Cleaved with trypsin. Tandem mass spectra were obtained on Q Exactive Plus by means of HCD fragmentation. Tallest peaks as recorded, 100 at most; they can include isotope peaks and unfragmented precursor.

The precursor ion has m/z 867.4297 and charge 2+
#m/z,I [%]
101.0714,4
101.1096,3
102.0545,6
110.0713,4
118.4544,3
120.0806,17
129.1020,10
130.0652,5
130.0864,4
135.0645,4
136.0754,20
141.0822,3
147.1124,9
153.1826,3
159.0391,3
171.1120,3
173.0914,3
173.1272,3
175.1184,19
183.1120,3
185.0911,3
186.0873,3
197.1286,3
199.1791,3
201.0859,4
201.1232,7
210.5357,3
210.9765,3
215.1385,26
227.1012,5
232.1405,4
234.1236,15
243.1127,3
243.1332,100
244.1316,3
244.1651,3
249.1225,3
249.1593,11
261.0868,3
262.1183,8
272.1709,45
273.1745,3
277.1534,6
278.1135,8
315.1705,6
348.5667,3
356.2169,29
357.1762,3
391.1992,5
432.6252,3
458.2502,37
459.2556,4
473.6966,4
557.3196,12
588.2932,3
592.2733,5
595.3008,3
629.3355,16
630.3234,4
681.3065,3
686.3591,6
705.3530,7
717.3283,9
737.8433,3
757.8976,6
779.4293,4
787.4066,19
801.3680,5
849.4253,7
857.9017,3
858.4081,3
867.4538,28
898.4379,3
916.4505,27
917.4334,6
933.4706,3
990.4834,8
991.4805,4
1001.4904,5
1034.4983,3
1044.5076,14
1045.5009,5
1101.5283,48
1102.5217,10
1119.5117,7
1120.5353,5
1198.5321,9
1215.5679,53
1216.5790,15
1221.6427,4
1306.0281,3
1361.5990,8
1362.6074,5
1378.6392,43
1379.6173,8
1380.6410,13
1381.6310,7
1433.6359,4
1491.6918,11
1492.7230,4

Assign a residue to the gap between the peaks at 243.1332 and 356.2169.
Spacing 113.0837 -> leucine or isoleucine (L/I), residue mass 113.0841.

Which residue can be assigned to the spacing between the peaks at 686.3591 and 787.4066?
Spacing 101.0475 -> threonine (T), residue mass 101.0477.

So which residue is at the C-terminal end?
Arginine, i.e. R.

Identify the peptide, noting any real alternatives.
IEIYNGQETEVWPR
Posterior probability: 0.99
Alternative assignments: -

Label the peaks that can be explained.
101.0714 is imm Q | 102.0545 is imm E | 136.0754 is imm Y | 175.1184 is y1 | 186.0873 is internal-GQ | 215.1385 is a2 | 243.1332 is b2 | 249.1593 is internal-IY-CO | 272.1709 is y2 | 273.1745 is y2 isotope | 277.1534 is internal-IY | 278.1135 is internal-YN | 356.2169 is b3 | 391.1992 is internal-IYN | 458.2502 is y3 | 459.2556 is y3 isotope | 557.3196 is y4 | 681.3065 is y11-NH3^2 | 686.3591 is y5 | 737.8433 is y12-NH3^2 | 787.4066 is y6 | 801.3680 is b7-NH3 | 898.4379 is y7-H2O | 916.4505 is y7 | 1044.5076 is y8 | 1101.5283 is y9 | 1215.5679 is y10 | 1216.5790 is y10 isotope | 1361.5990 is y11-NH3 | 1362.6074 is y11-NH3 isotope | 1378.6392 is y11